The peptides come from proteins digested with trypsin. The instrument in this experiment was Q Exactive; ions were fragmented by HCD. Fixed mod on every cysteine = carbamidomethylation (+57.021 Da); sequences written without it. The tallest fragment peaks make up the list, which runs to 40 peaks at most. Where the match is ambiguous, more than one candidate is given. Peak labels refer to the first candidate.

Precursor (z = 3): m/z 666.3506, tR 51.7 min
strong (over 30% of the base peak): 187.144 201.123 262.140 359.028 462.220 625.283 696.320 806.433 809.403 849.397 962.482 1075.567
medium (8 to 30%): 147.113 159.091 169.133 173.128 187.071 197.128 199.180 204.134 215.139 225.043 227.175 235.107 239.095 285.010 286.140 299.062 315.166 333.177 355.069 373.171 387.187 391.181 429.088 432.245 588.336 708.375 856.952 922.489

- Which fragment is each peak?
  - y1, 147.11
- y2, 262.14
- y3, 391.18
- y4, 462.22
- y5, 625.28
- y6, 696.32
- y7, 809.40
- y8, 922.49
- b2, 215.14
- b7, 849.40
- b8, 962.48
- b9, 1075.57
- y3-H2O, 373.17
- b2-H2O, 197.13
- a2, 187.14
- internal-IL-CO, 199.18
- internal-IL, 227.18
- internal-AY, 235.11

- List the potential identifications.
  1. TLEDKDFILLLAYAEDK (prob. 0.90)

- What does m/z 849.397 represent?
  The signal at m/z 849.397 corresponds to b7, namely the first 7 residues (TLEDKDF), charge 1+.